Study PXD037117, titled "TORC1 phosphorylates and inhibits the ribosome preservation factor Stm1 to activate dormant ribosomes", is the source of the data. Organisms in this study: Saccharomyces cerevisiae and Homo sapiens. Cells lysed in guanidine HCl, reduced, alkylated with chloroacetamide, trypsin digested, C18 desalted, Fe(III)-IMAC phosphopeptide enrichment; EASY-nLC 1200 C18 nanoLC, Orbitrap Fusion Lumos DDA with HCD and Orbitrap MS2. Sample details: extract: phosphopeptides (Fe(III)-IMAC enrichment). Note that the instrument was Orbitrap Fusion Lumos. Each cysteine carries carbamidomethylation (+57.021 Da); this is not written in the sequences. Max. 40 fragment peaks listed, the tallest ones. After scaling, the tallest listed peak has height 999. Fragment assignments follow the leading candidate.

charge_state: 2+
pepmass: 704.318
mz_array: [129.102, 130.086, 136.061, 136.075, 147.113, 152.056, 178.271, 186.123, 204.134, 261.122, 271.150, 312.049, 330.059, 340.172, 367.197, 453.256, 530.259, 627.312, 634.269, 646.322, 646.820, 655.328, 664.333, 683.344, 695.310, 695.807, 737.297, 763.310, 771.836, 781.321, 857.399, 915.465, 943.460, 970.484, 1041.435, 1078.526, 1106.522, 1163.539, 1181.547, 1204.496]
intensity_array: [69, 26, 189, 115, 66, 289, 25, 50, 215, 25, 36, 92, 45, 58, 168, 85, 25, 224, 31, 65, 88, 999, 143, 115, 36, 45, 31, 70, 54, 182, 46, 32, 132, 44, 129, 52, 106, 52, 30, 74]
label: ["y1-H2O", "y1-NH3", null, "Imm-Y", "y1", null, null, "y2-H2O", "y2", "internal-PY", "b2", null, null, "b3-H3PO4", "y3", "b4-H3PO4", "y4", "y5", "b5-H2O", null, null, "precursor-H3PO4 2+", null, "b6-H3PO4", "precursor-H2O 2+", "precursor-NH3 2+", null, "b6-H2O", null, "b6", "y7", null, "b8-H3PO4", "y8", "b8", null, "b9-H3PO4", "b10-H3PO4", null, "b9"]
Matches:
1. RNS[+79.9663]ITEPYYGK: confident
Chemical formula: C59H91N16O22P
Calculated mass: 1406.6231 Da
Matched intensity: 74%
Order taken from the database: R1-N2, T5-E6